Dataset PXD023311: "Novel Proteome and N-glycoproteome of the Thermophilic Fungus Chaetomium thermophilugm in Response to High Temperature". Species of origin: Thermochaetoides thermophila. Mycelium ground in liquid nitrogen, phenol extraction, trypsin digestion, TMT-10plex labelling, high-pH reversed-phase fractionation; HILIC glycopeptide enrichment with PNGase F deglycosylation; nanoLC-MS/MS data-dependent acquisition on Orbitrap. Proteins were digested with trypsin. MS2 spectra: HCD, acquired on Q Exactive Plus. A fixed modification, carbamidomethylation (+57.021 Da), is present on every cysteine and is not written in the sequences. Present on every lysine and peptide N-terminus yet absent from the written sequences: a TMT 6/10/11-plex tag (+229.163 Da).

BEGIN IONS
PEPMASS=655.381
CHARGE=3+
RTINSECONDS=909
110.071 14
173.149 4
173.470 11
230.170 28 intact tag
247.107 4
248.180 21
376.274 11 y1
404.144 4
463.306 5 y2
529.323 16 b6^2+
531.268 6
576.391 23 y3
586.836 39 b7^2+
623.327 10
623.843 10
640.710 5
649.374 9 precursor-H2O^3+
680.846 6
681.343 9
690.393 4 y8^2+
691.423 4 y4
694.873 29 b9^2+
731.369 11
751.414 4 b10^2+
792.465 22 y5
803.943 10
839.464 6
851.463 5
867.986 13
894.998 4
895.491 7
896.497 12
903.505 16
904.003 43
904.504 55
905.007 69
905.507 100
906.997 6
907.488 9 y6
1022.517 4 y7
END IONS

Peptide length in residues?
Peptide length = 12 residues.

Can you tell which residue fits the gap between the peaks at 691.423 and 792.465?
Here the gap is 101.042, a match for threonine (T) with its residue mass of 101.048.

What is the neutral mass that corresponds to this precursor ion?
Applying (m/z − 1.00728) × 3 yields 1963.121 Da.

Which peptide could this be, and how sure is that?
GGQLKDDTDLSK (99%)

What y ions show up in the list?
y1, y2, y3, y4, y5, y6, y7 and y8.

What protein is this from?
Ubiquitin carboxyl-terminal hydrolase (CTHT_0011600, G0S0X7, Chaetomium thermophilum), residues 49 to 60.

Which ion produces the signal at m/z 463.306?
Assignment for m/z 463.306: y2, i.e. the last 2 residues (SK), charge 1+.

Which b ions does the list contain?
b6, b7, b9 and b10.